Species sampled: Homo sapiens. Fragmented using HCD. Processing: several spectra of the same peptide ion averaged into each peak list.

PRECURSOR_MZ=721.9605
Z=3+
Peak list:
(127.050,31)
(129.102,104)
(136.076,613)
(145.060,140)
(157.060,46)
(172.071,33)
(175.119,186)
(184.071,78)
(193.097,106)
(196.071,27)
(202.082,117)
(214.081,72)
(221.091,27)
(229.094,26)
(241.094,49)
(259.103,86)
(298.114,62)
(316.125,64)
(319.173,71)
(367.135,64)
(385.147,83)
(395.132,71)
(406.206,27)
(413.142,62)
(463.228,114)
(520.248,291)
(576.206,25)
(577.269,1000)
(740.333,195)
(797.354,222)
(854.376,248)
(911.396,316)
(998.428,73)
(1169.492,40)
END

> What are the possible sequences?
GGSGGNYGGGSGSGGGSGGGYGGGSGSR
Chance of being right: 99%

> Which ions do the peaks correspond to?
127.050 is GS-H2O internal, 136.076 is immonium Y, 145.060 is GS internal, 172.071 is GN internal, 175.119 is y1, 184.071 is b3-H2O, 193.097 is YG-CO internal, 202.082 is b3, 221.091 is YG internal, 229.094 is GGN internal, 241.094 is b4-H2O, 259.103 is b4, 298.114 is b5-H2O, 316.125 is b5, 319.173 is y3, 406.206 is y4, 413.142 is b6-NH3, 463.228 is y5, 520.248 is y6, 576.206 is b7-NH3, 577.269 is y7, 740.333 is y8, 797.354 is y9, 854.376 is y10, 911.396 is y11, 998.428 is y12, 1169.492 is y15

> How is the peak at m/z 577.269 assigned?
The ion at m/z 577.269 is y7, corresponding to the last 7 residues (GGGSGSR), charge 1+.

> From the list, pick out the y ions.
y1, y3, y4, y5, y6, y7, y8, y9, y10, y11, y12 and y15.

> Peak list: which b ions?
b3, b4 and b5.